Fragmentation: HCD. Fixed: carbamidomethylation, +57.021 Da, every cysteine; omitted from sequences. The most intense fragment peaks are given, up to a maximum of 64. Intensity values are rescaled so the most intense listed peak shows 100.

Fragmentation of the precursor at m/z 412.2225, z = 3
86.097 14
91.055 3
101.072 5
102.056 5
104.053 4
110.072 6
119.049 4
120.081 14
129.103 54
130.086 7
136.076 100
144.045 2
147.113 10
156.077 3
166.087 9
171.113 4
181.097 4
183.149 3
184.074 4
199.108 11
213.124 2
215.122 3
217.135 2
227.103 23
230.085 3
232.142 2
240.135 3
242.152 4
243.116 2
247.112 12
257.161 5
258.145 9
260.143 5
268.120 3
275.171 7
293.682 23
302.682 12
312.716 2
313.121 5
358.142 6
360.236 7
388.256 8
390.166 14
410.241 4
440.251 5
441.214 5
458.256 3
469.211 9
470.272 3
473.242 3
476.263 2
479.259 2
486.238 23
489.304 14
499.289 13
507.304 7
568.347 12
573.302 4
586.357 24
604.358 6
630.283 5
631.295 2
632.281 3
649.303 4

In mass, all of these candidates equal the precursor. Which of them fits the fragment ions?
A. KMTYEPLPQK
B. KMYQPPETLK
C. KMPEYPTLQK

KMPEYPTLQK (C). Matches (b and y ions) = 4 for A, 2 for B and 9 for C.

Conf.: high, 99%
Annotated peaks: 86.097 [immonium L/I]; 101.072 [immonium Q]; 102.056 [immonium E]; 104.053 [immonium M]; 129.103 [y1-H2O]; 130.086 [y1-NH3]; 136.076 [immonium Y]; 147.113 [y1]; 171.113 [PT-CO internal]; 181.097 [PT-H2O internal]; 199.108 [PT internal]; 227.103 [PE internal]; 242.152 [LQ internal]; 243.116 [b2-NH3]; 257.161 [y2-H2O]; 258.145 [y2-NH3]; 260.143 [b2]; 275.171 [y2]; 293.682 [y5²⁺]; 358.142 [MPE internal]; 388.256 [y3]; 390.166 [PEY internal]; 440.251 [PTLQ internal]; 469.211 [b4-NH3]; 479.259 [y8-H2O²⁺]; 486.238 [b4]; 489.304 [y4]; 568.347 [y5-H2O]; 586.357 [y5]; 631.295 [b5-H2O]; 632.281 [b5-NH3]; 649.303 [b5]